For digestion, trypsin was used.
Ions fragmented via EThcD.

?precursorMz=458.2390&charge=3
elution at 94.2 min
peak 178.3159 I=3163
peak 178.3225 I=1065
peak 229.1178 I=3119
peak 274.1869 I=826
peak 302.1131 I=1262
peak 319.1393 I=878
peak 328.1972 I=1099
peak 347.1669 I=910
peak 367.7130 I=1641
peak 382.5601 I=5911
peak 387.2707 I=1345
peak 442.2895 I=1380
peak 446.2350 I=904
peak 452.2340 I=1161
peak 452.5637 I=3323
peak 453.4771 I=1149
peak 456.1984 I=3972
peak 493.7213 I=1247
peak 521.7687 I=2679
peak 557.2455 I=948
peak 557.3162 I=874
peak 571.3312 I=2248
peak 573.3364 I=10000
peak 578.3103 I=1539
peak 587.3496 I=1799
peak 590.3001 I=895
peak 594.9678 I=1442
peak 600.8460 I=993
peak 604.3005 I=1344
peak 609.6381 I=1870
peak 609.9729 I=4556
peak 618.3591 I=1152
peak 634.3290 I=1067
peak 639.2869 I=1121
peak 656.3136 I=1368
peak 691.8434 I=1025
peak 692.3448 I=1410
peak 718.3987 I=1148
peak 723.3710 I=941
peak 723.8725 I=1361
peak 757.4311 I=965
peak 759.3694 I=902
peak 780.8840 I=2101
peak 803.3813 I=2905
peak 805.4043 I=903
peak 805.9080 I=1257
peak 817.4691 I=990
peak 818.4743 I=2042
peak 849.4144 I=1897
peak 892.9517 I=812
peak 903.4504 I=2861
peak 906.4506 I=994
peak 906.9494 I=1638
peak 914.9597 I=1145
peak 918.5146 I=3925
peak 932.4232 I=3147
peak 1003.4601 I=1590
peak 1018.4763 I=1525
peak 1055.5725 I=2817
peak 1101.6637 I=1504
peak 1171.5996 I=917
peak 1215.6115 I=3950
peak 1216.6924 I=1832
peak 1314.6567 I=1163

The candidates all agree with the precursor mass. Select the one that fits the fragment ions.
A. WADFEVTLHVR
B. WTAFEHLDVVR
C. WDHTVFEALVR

Candidate C. Matched fragment ions of the b, y, c and z series: 2 for A, 2 for B and 21 for C.

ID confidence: high, 99%
Fragment annotation: 274.1869 (y2) | 387.2707 (y3) | 587.3496 (y5) | 367.7130 (y6++) | 442.2895 (z4) | 571.3312 (z5) | 718.3987 (z6) | 817.4691 (z7) | 918.5146 (z8) | 1055.5725 (z9) | 302.1131 (b2) | 639.2869 (b5) | 493.7213 (b8++) | 319.1393 (c2) | 456.1984 (c3) | 557.2455 (c4) | 656.3136 (c5) | 803.3813 (c6) | 932.4232 (c7) | 1003.4601 (c8) | 1215.6115 (c10) | 818.4743 (z7+H) | 452.2340 (precursor-H2O+++) | 452.5637 (precursor-NH3+++)